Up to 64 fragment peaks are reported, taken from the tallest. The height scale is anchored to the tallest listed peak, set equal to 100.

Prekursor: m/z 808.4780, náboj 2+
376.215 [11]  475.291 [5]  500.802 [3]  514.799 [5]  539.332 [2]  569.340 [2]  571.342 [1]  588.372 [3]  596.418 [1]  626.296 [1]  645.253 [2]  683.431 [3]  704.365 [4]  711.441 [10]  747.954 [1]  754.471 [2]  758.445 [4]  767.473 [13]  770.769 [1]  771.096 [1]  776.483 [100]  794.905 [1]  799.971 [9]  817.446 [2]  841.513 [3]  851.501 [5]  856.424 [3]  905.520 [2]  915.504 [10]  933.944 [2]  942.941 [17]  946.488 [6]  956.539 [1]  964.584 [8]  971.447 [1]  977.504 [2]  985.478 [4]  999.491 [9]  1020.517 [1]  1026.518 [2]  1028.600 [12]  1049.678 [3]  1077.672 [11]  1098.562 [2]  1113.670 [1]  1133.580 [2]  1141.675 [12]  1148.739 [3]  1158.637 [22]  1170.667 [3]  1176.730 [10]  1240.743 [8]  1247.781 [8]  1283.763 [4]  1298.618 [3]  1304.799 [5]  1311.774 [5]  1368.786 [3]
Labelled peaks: y4 at 475.29; b9²⁺ at 514.80; b10²⁺ at 571.34; y5 at 588.37; precursor-NH3²⁺ at 799.97; b8 at 915.50; b9 at 1028.60; b10 at 1141.68; b12 at 1368.79
Peptide call: MKKSIETPLLLNTK (confidence 0.90)
Formula: C72H130N18O21S; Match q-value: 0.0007; Stretches of unproven order: M1-P8, L11-N12, T13-K14

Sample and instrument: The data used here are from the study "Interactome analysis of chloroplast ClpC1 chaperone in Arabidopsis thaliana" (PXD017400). Taxon: Arabidopsis thaliana. Sample details: material: rosette leaf, StrepTactin affinity eluate. For digestion, trypsin was used. The spectra were recorded on Q Exactive.